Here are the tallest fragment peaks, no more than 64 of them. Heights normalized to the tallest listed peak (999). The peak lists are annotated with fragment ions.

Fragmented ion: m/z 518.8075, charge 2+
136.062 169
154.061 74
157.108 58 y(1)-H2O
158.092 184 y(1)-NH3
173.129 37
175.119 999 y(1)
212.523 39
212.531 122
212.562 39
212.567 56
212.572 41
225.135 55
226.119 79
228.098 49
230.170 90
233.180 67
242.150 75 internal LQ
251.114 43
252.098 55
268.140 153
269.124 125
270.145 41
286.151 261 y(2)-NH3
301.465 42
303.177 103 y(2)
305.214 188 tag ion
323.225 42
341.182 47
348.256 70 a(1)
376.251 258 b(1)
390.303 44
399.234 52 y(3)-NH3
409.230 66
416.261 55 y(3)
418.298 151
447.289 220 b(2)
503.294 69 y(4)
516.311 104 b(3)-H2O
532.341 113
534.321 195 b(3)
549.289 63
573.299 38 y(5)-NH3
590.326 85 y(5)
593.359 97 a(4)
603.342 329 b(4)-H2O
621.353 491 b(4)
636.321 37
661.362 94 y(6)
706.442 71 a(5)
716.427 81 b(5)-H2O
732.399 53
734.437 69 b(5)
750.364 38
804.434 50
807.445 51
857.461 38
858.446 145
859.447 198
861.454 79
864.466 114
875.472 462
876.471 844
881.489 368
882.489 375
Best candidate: [TMTpro]-AASSLQR
Assignment confidence: 75%
Precursor neutral mass: 1035.600 Da

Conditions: Source organism: Mus musculus. Sample details: run type: fraction series; material: leukemia cells from xenograft; health: CRLF2-rearranged Ph-like B-cell acute lymphoblastic leukemia; treatment: ruxolitinib in vivo; extract: TiO2 phosphopeptide enrichment; mixed channels: ruxolitinib 0, 3, 7, 28, 56 days in two xenograft models; fraction: 2. Digestion: trypsin. The peptide ions were fragmented by HCD; the mass spectrometer was Q Exactive HF.